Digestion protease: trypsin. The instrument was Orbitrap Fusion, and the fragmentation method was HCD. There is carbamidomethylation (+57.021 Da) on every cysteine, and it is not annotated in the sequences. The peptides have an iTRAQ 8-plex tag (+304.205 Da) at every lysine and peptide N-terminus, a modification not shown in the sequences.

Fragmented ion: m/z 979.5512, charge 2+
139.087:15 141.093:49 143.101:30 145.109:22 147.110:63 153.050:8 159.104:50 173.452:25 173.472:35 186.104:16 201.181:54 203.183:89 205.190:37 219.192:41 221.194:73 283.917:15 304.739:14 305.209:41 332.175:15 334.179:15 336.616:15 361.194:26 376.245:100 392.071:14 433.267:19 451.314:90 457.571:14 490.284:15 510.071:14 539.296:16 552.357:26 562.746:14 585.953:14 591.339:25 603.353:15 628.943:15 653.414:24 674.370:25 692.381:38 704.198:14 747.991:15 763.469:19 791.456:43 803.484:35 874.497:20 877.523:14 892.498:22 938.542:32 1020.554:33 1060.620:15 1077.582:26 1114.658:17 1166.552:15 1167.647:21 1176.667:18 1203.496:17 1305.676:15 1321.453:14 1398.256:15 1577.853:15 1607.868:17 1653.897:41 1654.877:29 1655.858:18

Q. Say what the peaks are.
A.
mz,ion
451.314,y1 +K
552.357,y2 +T
653.414,y3 +T
938.542,y6 +GVE
1167.647,y8 +TQ
376.245,b1 +A
433.267,b2 +G
490.284,b3 +G
591.339,b4 +T
692.381,b5 +T
791.456,b6 +V
892.498,b7 +T
1020.554,b8 +Q
1077.582,b9 +G
1176.667,b10 +V
1305.676,b11 +E
674.370,b5-18
874.497,b7-18
305.209,whole tag

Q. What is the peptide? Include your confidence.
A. AGGTTVTQGVETTK
Confidence: 99%

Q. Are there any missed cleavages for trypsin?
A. No.

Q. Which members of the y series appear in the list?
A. y1, y2, y3, y6 and y8.

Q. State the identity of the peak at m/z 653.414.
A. Assignment for m/z 653.414: y3, i.e. the last 3 residues (TTK), charge 1+.

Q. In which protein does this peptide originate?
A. Ig lambda chain C region (P01846), residues 43 to 56 (not unique: other genes encoding it, 13).